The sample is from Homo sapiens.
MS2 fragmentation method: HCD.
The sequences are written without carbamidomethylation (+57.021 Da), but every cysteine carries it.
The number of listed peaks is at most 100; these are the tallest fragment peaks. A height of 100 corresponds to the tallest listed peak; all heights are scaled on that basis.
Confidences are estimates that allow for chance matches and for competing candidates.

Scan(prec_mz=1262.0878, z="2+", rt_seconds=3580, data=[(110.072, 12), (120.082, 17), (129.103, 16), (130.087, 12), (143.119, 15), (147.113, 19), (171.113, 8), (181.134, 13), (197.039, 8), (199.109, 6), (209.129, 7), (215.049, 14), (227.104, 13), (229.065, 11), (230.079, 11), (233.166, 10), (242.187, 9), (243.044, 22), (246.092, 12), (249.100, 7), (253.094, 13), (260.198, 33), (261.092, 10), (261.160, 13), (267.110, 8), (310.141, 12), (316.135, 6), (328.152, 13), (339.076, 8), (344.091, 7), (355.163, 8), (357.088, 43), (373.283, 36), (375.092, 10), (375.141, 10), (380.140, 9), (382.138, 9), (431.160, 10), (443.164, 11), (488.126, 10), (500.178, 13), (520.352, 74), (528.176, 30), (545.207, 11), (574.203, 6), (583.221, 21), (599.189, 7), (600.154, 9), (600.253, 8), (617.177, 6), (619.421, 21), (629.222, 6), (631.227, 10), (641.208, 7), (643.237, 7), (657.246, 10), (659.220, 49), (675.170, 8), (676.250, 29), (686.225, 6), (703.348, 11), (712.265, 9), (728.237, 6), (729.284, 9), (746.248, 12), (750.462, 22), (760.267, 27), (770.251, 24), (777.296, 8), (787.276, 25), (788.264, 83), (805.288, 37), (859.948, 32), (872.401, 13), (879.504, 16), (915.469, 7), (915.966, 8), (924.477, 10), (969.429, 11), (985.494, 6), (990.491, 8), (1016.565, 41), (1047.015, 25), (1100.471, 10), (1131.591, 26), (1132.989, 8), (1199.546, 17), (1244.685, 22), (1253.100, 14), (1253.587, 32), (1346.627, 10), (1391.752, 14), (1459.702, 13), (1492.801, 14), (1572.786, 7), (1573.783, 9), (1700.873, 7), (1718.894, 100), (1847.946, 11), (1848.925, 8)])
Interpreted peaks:
110.072 → imm H
120.082 → imm F
129.103 → y1-H2O+
130.087 → y1-NH3+
147.113 → y1+
199.109 → internal EP-CO
227.104 → internal EP
230.079 → internal DN
233.166 → internal FL-CO
242.187 → y2-H2O+
246.092 → internal NM
249.100 → internal HE-H2O
253.094 → internal DH
260.198 → y2+
261.092 → internal ME
261.160 → internal FL
267.110 → internal HE
310.141 → internal PET-H2O
316.135 → b2+
328.152 → internal PET
373.283 → y3+
382.138 → internal DHE
431.160 → b3+
520.352 → y4+
528.176 → b4-NH3+
545.207 → b4+
619.421 → y5+
659.220 → b5-NH3+
676.250 → b5+
750.462 → y6+
777.296 → a6+
787.276 → b6-H2O+
788.264 → b6-NH3+
805.288 → b6+
859.948 → y14++
879.504 → y7+
915.469 → y15-H2O++
915.966 → y15-NH3++
924.477 → y15++
1016.565 → y8+
1047.015 → y17++
1131.591 → y9+
1244.685 → y10+
1253.100 → prec-H2O++
1253.587 → prec-NH3++
1391.752 → y11+
1492.801 → y12+
1700.873 → y14-H2O+
1718.894 → y14+
1847.946 → y15+
Best hit: (ac)-LCDNMEPETFLDHEMVFLLK
Confidence in the match: very strong, 99%
Molecular formula: C112H171N25O35S3
Precursor error: +3.1 ppm
Backbone bonds with an ion: 17 of 19
Source protein: Mediator of RNA polymerase II transcription subunit 18 (MED18, Q9BUE0)
Species: Homo sapiens
Measured neutral mass: 2522.161 Da
Order not shown by the fragments: L1-C2, P7-E8